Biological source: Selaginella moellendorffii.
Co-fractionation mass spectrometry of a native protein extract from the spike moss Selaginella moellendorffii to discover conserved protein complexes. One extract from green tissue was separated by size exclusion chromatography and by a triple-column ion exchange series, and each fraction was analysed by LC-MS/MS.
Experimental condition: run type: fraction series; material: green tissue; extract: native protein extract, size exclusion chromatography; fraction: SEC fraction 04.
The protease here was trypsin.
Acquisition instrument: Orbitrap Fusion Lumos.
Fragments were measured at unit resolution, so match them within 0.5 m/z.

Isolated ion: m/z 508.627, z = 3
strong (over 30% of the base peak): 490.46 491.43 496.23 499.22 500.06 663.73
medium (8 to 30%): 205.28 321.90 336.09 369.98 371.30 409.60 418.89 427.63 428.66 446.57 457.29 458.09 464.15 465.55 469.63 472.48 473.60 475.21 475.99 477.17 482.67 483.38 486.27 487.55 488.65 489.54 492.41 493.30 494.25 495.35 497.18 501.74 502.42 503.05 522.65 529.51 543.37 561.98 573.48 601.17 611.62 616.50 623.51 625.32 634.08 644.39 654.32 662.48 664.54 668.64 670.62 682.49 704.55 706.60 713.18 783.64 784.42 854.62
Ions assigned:
611.62,y5
668.64,y6
783.64,y7
854.62,y8
663.73,y12^2
713.18,y13^2
670.62,b6
336.09,b6^2
371.30,b7^2
503.05,p-H2O^3
Possible identities:
1. VVKPFVADGFGFIK (confidence 99%)
PTMs: none | Chemical formula: C76H114N16O17 | Monoisotopic mass: 1522.8548 Da | Matched intensity: 19% | Bonds covered: 6 of 13 | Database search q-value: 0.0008